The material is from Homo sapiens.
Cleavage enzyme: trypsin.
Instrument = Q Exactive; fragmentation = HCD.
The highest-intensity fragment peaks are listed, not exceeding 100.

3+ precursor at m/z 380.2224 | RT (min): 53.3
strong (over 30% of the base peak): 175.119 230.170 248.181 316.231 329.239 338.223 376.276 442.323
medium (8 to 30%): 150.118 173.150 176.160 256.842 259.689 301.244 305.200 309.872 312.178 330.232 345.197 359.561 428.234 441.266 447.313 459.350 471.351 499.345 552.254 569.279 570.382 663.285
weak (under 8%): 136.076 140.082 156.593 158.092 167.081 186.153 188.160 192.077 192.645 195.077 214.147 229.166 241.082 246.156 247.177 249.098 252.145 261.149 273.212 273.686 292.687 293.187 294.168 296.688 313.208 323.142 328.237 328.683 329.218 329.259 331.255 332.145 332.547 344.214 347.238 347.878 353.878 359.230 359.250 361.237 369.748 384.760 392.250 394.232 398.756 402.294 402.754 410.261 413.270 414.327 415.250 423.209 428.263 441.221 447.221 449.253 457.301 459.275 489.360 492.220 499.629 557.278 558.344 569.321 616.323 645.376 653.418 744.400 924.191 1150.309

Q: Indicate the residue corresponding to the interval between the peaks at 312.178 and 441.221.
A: Spacing 129.043 -> glutamate (E), residue mass 129.043.

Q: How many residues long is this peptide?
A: 7 residues in total.

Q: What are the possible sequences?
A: (+229.16)-VLQQEHR (confidence 98%)

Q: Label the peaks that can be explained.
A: 230.170 [whole tag], 329.239 [b(1)+], 175.119 [y(1)+], 442.323 [b(2)+], 301.244 [a(1)+], 312.178 [y(2)+], 570.382 [b(3)+], 569.279 [y(4)+], 552.254 [y(4)-NH3+], 423.209 [y(3)-H2O+], 158.092 [y(1)-NH3+], 441.221 [y(3)+], 414.327 [a(2)+], 156.593 [y(2)++], 294.168 [y(2)-H2O+]

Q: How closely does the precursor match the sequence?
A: The computed m/z is 380.2225; the error is therefore -0.3 ppm.

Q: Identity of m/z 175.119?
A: The peak at m/z 175.119 is y(1)+: the last residue (R), charge 1+.